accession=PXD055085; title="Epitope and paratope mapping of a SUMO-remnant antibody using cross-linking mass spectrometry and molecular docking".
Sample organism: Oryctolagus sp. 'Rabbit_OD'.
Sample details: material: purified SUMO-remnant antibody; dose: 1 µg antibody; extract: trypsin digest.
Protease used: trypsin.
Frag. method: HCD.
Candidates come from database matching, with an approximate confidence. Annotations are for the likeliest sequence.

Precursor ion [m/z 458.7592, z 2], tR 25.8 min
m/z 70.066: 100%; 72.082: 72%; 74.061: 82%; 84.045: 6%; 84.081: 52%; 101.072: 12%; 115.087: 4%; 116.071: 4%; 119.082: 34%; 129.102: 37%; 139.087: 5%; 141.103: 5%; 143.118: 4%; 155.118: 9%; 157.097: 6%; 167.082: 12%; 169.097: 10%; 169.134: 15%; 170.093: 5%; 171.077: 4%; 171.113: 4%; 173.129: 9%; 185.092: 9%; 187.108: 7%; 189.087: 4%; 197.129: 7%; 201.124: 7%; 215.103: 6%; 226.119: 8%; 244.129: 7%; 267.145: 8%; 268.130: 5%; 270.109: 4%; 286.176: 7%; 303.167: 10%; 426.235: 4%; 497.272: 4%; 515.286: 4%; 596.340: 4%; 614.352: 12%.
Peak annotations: 244.129 [b2], 129.102 [y1-H2O], 201.124 [y2-NH3], 426.235 [y4-H2O], 226.119 [b2-H2O], 70.066 [imm. P], 74.061 [imm. T], 84.045 [imm. E-H2O], 84.081 [imm. K-NH3]
Best hit: KDTKPEAK
Confidence: uncertain, 60%
Could also be: nothing close
Observed mass: 915.504 Da